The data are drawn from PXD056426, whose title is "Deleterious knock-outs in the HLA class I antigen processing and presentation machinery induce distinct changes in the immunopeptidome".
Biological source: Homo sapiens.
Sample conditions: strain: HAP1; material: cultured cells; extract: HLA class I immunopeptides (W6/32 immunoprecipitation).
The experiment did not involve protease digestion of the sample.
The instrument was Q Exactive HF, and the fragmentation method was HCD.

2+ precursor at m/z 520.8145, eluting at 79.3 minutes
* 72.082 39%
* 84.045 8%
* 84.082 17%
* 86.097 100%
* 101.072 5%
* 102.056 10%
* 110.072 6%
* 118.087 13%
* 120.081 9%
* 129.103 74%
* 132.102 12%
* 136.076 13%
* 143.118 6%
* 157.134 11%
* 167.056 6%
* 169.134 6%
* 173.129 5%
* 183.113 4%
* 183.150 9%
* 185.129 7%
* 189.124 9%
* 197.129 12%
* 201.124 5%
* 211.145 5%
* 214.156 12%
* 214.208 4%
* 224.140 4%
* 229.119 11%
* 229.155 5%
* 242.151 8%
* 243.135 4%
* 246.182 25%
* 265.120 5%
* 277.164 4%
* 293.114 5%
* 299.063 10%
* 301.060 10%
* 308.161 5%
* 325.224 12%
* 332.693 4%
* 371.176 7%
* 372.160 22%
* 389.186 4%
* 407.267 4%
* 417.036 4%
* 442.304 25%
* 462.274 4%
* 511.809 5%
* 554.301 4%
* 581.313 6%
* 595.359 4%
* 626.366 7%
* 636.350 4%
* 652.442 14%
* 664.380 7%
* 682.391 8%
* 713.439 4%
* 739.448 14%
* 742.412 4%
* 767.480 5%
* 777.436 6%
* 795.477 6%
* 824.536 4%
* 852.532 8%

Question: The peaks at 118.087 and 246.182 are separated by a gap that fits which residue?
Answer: The residue matching the gap of 128.095 is lysine (K), residue mass 128.095.

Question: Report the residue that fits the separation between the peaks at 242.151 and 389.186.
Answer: The step is 147.035; methionine (M) with oxidation has residue mass 147.035 and matches it.

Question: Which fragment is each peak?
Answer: 72.082 is Imm-V, 84.045 is Imm-Q-17, 84.082 is Imm-K-17, 86.097 is Imm-L/I, 101.072 is a1, 118.087 is y1, 169.134 is internal PV-28, 183.150 is internal PL-28, 197.129 is internal PV, 211.145 is internal PL, 214.156 is a2, 224.140 is b2-18, 229.155 is y2-17, 242.151 is b2, 246.182 is y2, 325.224 is internal PVK, 371.176 is b3-18, 372.160 is b3-17, 389.186 is b3, 407.267 is internal PLPV, 442.304 is y4, 462.274 is b8^2, 511.809 is prec-18^2, 581.313 is b5-18, 652.442 is y6, 777.436 is b7-18

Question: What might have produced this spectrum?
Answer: {"QLM(ox)PLPVKV": "99%"}

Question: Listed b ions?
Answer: b2, b3 and b8.